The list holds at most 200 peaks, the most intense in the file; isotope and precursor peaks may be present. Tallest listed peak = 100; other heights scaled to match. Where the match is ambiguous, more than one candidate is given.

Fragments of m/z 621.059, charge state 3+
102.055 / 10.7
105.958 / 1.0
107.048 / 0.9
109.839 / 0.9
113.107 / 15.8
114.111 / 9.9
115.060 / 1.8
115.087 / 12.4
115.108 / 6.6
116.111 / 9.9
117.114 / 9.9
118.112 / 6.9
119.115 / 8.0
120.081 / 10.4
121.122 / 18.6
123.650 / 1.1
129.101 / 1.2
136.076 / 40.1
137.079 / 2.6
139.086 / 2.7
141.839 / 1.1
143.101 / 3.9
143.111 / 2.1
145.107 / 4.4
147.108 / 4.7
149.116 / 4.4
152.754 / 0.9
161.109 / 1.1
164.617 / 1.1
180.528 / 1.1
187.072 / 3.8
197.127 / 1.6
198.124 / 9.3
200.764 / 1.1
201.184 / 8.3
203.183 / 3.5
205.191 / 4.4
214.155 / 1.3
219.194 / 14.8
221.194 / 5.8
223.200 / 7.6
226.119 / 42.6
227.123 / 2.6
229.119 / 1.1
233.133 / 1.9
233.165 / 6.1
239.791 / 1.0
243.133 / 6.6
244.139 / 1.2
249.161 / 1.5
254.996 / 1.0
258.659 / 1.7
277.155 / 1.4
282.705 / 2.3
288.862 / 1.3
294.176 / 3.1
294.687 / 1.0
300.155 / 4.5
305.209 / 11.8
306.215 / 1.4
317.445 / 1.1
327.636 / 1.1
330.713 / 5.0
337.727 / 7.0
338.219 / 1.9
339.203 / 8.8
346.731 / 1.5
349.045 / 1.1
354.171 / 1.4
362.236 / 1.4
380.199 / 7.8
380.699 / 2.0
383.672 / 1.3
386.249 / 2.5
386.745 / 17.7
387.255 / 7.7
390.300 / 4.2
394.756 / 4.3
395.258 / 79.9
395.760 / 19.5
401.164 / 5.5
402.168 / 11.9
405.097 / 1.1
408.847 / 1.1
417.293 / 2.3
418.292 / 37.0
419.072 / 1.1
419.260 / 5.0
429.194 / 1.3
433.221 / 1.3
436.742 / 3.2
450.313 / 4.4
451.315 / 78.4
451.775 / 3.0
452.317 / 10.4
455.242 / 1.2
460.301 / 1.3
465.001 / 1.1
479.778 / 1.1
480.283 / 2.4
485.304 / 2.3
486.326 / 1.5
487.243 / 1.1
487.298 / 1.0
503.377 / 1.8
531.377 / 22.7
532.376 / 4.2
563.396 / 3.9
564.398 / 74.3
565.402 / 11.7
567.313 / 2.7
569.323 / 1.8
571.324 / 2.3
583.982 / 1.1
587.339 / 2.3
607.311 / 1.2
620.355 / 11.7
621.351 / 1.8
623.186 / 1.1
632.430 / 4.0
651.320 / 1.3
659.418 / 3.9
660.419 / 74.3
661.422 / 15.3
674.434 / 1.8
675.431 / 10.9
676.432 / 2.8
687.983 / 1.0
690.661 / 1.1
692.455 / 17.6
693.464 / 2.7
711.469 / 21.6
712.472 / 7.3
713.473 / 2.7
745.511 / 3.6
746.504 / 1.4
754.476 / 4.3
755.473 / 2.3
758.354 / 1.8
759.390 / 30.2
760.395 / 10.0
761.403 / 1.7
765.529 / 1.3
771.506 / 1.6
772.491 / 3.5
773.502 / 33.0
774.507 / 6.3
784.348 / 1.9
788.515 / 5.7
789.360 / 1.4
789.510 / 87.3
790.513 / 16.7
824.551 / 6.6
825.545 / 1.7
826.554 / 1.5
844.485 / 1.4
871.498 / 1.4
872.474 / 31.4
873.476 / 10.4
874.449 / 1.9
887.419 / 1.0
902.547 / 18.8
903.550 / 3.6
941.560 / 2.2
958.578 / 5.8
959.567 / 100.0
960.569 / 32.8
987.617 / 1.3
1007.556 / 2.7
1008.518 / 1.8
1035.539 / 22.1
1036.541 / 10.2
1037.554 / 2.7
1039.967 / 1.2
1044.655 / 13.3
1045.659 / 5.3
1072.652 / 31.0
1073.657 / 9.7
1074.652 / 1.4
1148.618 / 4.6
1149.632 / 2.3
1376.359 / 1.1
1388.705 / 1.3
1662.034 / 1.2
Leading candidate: (+304.21)-ILEIEGLPQLK(+304.21)
Match probability: 0.99
Calculated monoisotopic mass: 1860.1546 Da; Backbone bonds with an ion: 10 of 10; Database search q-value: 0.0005; Protein: Aconitate hydratase B (PHATRDRAFT_26290, B7FUR4); Location: 691-701; Observed mass: 1860.155 Da
Marked peaks: 451.315 y1, 564.398 y2, 282.705 y2++, 692.455 y3, 346.731 y3++, 789.510 y4, 395.258 y4++, 418.292 b1, 531.377 b2, 660.419 b3, 773.502 b4, 902.547 b5, 959.567 b6, 1072.652 b7, 675.431 y3-NH3, 338.219 y3-NH3++, 772.491 y4-NH3, 386.745 y4-NH3++, 941.560 b6-H2O, 390.300 a1, 503.377 a2, 632.430 a3, 745.511 a4, 1044.655 a7, 187.072 EG internal, 198.124 PQ-CO internal, 226.119 PQ internal, 243.133 LE internal, 300.155 IEG internal, 339.203 LPQ internal, 429.194 EIEG internal, 102.055 Imm-E, 305.209 whole tag, 113.107 reporter, 114.111 reporter, 115.108 reporter, 116.111 reporter, 117.114 reporter, 118.112 reporter, 119.115 reporter, 121.122 reporter, 227.123 PQ internal isotope, 244.139 LE internal isotope, 306.215 whole tag isotope, 395.760 y4++ isotope, 452.317 y1 isotope, 532.376 b2 isotope, 565.402 y2 isotope, 661.422 b3 isotope, 676.432 y3-NH3 isotope, 693.464 y3 isotope, 774.507 b4 isotope, 790.513 y4 isotope, 903.550 b5 isotope, 960.569 b6 isotope, 1045.659 a7 isotope, 1073.657 b7 isotope, 1074.652 b7 2nd isotope

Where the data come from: The specimen is from Phaeodactylum tricornutum. Recorded for this sample: material: cells. Proteins were proteolysed with trypsin. The peptides were measured on LTQ Orbitrap Velos.